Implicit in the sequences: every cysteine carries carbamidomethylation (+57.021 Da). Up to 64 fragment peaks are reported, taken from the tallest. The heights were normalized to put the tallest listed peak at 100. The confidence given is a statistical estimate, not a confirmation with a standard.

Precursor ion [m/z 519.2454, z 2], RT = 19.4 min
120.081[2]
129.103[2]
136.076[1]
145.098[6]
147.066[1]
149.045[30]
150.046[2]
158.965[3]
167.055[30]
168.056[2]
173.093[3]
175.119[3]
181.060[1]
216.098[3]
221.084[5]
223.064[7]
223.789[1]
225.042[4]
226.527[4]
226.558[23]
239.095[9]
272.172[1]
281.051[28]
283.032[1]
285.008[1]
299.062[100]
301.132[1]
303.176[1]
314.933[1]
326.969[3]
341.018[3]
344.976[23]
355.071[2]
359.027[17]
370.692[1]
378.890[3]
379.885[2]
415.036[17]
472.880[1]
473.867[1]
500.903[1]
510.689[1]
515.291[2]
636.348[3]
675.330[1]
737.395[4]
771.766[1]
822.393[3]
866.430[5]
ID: SQFCAAPTR (strong)
Chemical formula: C43H68N14O14S
Theoretical neutral mass: 1036.4760 Da
Error: +0.2 ppm
Share of listed intensity explained: 4%
Bond coverage: 4 of 8
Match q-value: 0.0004
Order not shown by the fragments: S1-Q2, A5-T8
Ion assignments:
b2: 216.098
y7: 822.393
y1: 175.119
Imm-F: 120.081
y5: 515.291
y6: 675.330

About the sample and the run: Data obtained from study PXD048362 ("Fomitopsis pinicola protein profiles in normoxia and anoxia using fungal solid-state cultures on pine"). Organism(s): Fomitopsis pinicola. Proteins were proteolysed with trypsin. Source instrument: Orbitrap Exploris 480.